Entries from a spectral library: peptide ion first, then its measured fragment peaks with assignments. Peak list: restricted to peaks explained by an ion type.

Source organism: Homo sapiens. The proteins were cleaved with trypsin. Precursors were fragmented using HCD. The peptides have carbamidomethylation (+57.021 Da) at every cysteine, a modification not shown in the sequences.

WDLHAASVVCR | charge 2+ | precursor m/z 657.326
110.072	37	immonium H
133.043	11	immonium C(cam)
159.092	10	immonium W
175.120	10	y1
302.114	32	b2
450.230	66	y8++
506.772	35	y9++
524.260	22	a4
552.257	11	b4
564.289	9	y10++
564.786	10	y10++ isotope
620.316	30	y5
623.289	10	b5
648.322	10	precursor-H2O++
648.813	56	precursor-NH3++
691.357	69	y6
762.392	100	y7
899.453	34	y8
979.496	8	b9
ID confidence: secure, 99%

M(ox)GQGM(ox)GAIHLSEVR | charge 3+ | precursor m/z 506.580
110.072	49	immonium H
141.066	19	b2-CH4SO
175.119	21	y1
177.070	21	a2
205.065	32	b2
269.124	18	b3-CH4SO
274.188	68	y2
316.097	14	b3-NH3
333.124	29	b3
370.707	57	y6++
427.251	13	y7++
485.247	100	precursor-CH4SO+++
490.264	68	y4
491.277	61	y9++
561.309	42	y11-CH4SO++
564.796	15	y10++
593.307	96	y11++
603.347	82	y5
648.822	27	y12-NH3++
653.845	18	y13-CH4SO++
685.847	29	y13++
740.406	64	y6
853.489	19	y7
981.550	15	y9
ID confidence: secure, 99%